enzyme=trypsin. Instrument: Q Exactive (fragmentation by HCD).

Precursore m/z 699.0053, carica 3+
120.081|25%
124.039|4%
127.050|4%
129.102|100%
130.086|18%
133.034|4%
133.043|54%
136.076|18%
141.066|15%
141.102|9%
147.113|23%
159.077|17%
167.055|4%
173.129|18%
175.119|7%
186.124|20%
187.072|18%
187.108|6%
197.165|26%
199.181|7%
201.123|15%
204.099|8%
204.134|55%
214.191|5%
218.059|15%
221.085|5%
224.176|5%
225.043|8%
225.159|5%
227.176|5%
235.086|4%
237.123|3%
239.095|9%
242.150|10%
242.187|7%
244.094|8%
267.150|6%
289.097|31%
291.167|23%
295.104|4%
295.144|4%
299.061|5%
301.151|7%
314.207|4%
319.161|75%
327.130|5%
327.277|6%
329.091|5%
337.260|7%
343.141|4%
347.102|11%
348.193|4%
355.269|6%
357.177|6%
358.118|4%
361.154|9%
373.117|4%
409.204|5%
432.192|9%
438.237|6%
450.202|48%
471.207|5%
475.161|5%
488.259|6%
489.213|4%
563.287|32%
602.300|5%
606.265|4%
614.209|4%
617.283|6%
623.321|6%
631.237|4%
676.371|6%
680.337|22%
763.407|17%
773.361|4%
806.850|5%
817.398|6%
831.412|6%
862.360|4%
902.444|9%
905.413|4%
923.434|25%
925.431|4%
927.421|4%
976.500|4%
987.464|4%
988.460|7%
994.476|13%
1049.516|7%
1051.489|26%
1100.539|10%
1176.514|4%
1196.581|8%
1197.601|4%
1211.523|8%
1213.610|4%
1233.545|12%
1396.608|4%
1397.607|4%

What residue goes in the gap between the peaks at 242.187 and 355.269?
Gap 113.082: leucine or isoleucine (L/I), residue mass 113.084.

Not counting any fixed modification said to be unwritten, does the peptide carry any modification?
Nope.

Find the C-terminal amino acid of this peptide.
The residue is lysine (K).

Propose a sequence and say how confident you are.
KIIQDTYGGMGNHGGGAFSGK
Conf.: confident

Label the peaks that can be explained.
129.102 (y1-H2O), 204.134 (y2), 120.081 (immonium F), 147.113 (y1), 291.167 (y3), 680.337 (y8), 186.124 (y2-H2O), 136.076 (immonium Y), 130.086 (y1-NH3), 1233.545 (y14), 988.460 (y11), 242.187 (b2), 337.260 (b3-H2O), 438.237 (y4), 355.269 (b3), 187.108 (y2-NH3), 617.283 (y14 2+), 623.321 (y7), 357.177 (IQD internal), 327.277 (a3), 817.398 (y9), 224.176 (b2-H2O), 409.204 (y9 2+), 225.159 (b2-NH3), 806.850 (y17 2+), 214.191 (a2), 862.360 (y18-NH3 2+), 1397.607 (y15 isotope), 927.421 (y19 2+), 1396.608 (y15), 1176.514 (y13), 976.500 (b9)

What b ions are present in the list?
b2, b3 and b9.